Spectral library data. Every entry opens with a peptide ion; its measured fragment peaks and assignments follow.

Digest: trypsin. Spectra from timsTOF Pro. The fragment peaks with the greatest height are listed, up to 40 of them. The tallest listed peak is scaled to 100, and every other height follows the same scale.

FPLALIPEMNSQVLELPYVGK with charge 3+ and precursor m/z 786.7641
563.315(100) (y5)
655.414(81) (b6)
918.526(74) (y8)
805.441(47) (y7)
1017.590(36) (y9)
1703.863(33) (y15)
542.327(31) (b5)
1440.751(24) (b13)
676.401(24) (y6)
1213.628(23) (b11)
881.508(18) (b8)
662.334(15)
852.433(15) (y15 2+)
687.278(14)
777.420(14)
1195.614(14) (b11-H2O)
627.417(12) (a6)
781.083(12) (precursor-NH3 3+)
1571.654(12)
508.345(11) (int. PLALI)
1126.592(10) (b10)
541.208(10)
669.262(10)
842.437(10)
585.267(8)
429.245(7) (b4)
472.181(7) (int. PEMN)
560.216(7)
463.165(7)
602.312(7)
650.867(7)
658.387(6)
1012.565(6)
775.421(6)
600.792(6)
303.199(6) (y3)
1013.554(5)
671.346(5)
826.405(5)
659.338(5)
Estimated confidence: 0.98

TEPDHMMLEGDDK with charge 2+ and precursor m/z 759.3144
1517.619(100) (precursor)
1287.531(67) (y11)
1516.680(31)
797.422(20)
1499.611(11)
938.433(10)
765.435(7)
807.352(7) (y7)
696.757(6)
1398.555(6) (y12-H2O)
708.413(6)
489.204(5)
1076.447(5)
635.762(5) (y11-NH3 2+)
852.464(5)
560.245(5)
749.838(4)
957.460(4)
538.226(4) (y9 2+)
572.313(4)
676.312(4) (y6)
563.231(3) (y5)
708.788(3) (y12 2+)
981.501(3)
635.262(3) (y11-H2O 2+)
732.298(3)
1029.495(3)
312.175(3)
1481.661(3)
938.583(3)
1084.439(3) (b9)
741.265(2)
630.308(2)
580.233(2) (b5)
1404.479(2)
732.810(2)
1388.621(2)
1190.477(2) (y10)
262.140(2) (y2)
718.331(2)
Estimated confidence: 0.99

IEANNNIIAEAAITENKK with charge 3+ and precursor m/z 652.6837
1074.575(100) (y10)
917.436(95)
443.259(83)
732.427(77) (y6)
874.497(69) (y8)
1187.667(62) (y11)
803.457(62) (y7)
619.340(52) (y5)
769.383(51) (b7)
656.299(50) (b6)
1303.549(41)
1713.915(30) (y16)
752.358(27) (b7-NH3)
556.342(25)
644.267(24)
1241.502(24)
1175.442(23)
389.248(21) (y3)
594.335(20) (y11 2+)
1004.538(19)
603.322(19)
617.234(19)
1003.551(19) (y9)
802.416(19)
297.155(18)
708.336(18)
456.216(18) (int. NNNI)
639.270(18) (b6-NH3)
862.444(18)
741.388(17) (a7)
1013.352(16)
585.302(16)
530.698(15)
643.277(15)
543.213(15)
843.357(15)
397.146(14)
501.289(13)
518.293(13) (y4)
256.088(13)
Estimated confidence: 0.99